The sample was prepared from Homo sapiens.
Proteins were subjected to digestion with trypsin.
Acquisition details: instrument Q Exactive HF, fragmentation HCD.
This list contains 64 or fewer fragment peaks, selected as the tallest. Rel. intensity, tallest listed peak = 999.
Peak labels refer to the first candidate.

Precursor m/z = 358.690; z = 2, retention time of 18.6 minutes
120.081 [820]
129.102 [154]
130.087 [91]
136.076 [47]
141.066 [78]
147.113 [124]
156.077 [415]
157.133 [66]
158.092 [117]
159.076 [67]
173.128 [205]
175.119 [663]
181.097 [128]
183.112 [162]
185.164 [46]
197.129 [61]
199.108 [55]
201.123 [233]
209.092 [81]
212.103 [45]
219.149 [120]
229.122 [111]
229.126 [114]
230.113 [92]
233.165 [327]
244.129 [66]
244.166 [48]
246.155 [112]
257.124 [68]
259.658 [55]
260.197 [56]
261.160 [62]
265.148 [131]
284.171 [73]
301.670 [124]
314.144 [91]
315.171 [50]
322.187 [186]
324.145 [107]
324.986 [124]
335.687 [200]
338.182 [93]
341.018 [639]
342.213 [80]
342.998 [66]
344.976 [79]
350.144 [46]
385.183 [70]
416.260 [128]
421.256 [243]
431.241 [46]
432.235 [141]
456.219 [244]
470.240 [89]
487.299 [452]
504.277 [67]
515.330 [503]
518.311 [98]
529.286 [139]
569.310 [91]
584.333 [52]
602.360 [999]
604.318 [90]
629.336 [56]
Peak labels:
m/z 156.077: y_1 +H
m/z 257.124: y_2 +T
m/z 314.144: y_3 +G
m/z 385.183: y_4 +A
m/z 456.219: y_5 +A
m/z 261.160: b_2 +FL
m/z 233.165: a_2
m/z 212.103: internal AGT-H2O
m/z 230.113: internal AGT
m/z 120.081: immonium F
Putative peptide: FLAAGTH
Confidence: 95%
Formula: C33H49N9O9 | Monoisotopic mass: 715.3653 Da | Share of listed intensity explained: 21% | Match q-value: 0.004 | Order not shown by the fragments: F1-L2